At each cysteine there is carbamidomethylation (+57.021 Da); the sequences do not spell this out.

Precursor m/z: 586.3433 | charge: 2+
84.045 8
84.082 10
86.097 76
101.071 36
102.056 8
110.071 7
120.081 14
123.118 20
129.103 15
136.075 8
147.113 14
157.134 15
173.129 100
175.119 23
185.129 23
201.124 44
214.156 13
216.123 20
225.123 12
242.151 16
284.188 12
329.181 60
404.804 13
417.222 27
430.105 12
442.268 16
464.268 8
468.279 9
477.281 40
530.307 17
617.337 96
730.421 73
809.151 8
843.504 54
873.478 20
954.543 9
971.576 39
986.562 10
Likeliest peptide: SIQLLSLNQR
How sure: 99%
Calculated monoisotopic mass: 1170.6721 Da
Mass error: -0.0 ppm
Share of listed intensity explained: 74%
Bond coverage: 7 of 9
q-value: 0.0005
Protein: Meiosis-specific protein SPO11 (SPO11, P23179)
Position in protein: 335-344
Taxon: Saccharomyces cerevisiae
Residues the ladder does not order: S1-I2, N8-Q9
Ions assigned: 84.045 imm. Q-NH3, 86.097 imm. L/I, 101.071 imm. Q, 173.129 a2, 175.119 y1, 201.124 b2, 214.156 internal-IQ-CO, 242.151 internal-IQ, 329.181 b3, 417.222 y3, 442.268 b4, 477.281 y8-H2O++, 530.307 y4, 617.337 y5, 730.421 y6, 843.504 y7, 954.543 y8-NH3, 971.576 y8

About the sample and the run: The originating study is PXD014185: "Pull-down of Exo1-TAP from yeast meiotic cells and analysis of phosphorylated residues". organism=Saccharomyces cerevisiae. Conditions of this sample: strain: VBD2070; material: meiotic cells; genotype: ndt80 deletion, Exo1-TAP, inducible CDC5; treatment: CDC5 induction; time: 8 h 15 min in meiosis (1 h 15 min after CDC5 induction); medium: sporulation medium; extract: Exo1-TAP pull-down, excised gel band. Proteins were cut into peptides with trypsin. Instrument and fragmentation method: Q Exactive HF-X, HCD.